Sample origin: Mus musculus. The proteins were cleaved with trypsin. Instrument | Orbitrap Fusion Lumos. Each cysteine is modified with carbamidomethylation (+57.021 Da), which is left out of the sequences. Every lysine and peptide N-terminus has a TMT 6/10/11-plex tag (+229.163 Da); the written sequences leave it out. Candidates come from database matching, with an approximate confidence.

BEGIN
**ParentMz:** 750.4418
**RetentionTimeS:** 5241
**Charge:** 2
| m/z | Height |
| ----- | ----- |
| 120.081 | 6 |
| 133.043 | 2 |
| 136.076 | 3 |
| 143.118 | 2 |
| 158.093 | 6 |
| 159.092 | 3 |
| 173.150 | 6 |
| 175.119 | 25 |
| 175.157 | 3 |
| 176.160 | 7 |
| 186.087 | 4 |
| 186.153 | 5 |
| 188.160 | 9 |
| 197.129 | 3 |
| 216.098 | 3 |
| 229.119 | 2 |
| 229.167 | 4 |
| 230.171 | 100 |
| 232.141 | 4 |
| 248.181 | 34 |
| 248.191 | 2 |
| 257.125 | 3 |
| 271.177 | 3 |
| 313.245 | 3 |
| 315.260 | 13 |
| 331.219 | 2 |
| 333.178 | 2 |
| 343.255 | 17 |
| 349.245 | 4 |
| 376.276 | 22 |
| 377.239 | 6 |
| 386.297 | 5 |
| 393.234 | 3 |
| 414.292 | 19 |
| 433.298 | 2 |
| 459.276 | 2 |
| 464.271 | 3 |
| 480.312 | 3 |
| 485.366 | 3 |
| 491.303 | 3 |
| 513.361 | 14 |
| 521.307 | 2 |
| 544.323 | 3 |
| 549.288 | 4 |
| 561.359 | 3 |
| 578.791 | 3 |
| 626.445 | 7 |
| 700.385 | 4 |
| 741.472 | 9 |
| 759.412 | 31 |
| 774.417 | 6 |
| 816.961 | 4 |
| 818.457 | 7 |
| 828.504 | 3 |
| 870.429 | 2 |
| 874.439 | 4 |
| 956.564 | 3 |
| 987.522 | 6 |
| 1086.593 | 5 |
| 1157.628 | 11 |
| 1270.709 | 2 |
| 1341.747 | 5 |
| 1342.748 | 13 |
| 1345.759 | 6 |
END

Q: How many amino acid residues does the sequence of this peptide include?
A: 12 residues.

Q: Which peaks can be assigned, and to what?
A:
y1-NH3 158.09
y1 175.12
tag ion 230.17
internal-QAG 257.13
y2-NH3 271.18
a1 315.26
b1 343.26
a2 386.30
b2 414.29
a3 485.37
b3 513.36
y5 544.32
b4 626.45
b5 741.47
y7 759.41
b6 828.50
y8 874.44
b7 956.56
y9 987.52
y10 1086.59
y11 1157.63

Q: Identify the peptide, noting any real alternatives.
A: LAVLDSQAGQIR
Assignment confidence: very high, 99%

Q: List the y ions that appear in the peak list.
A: y1, y5, y7, y8, y9, y10 and y11.

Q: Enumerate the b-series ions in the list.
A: b1, b2, b3, b4, b5, b6 and b7.